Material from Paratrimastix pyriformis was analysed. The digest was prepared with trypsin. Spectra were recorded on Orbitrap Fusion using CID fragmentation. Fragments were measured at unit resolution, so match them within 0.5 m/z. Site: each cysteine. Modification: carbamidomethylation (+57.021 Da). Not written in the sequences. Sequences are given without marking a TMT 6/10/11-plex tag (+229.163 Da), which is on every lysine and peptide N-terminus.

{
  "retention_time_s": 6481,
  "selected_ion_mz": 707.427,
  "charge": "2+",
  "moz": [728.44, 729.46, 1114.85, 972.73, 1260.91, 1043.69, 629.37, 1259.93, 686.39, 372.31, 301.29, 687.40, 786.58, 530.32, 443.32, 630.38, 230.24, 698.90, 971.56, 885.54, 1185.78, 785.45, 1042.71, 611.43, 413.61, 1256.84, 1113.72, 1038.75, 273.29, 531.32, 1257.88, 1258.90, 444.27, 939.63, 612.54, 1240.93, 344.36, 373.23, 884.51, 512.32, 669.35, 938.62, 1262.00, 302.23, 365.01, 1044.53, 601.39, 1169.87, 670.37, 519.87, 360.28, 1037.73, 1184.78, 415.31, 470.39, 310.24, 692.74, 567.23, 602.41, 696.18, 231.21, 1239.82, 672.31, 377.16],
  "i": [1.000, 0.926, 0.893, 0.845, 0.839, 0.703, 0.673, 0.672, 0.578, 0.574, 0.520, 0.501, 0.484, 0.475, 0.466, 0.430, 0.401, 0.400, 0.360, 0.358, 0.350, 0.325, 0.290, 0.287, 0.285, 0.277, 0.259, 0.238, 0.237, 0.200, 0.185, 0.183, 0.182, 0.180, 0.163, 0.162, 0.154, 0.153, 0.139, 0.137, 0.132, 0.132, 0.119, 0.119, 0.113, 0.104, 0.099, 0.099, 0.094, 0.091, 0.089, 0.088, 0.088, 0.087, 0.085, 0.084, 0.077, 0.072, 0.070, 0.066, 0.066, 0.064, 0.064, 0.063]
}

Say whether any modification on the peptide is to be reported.
No, nothing to report.

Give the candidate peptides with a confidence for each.
AAASVVPLVMAR
How sure: 99%

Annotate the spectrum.
* 273.29 = a1
* 301.29 = b1
* 372.31 = b2
* 373.23 = b2+i
* 377.16 = y3
* 415.31 = a3
* 443.32 = b3
* 444.27 = b3+i
* 512.32 = b4-H2O
* 530.32 = b4
* 531.32 = b4+i
* 601.39 = a5
* 611.43 = b5-H2O
* 629.37 = b5
* 669.35 = y6-NH3
* 686.39 = y6
* 698.90 = precursor-H2O^2
* 728.44 = b6
* 785.45 = y7
* 884.51 = y8
* 938.62 = b8
* 971.56 = y9
* 1037.73 = b9
* 1042.71 = y10
* 1113.72 = y11
* 1239.82 = b11

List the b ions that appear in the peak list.
b1, b2, b3, b4, b5, b6, b8, b9 and b11.

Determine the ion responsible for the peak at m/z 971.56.
For m/z 971.56, the assignment is y9: the last 9 residues (SVVPLVMAR), charge 1+.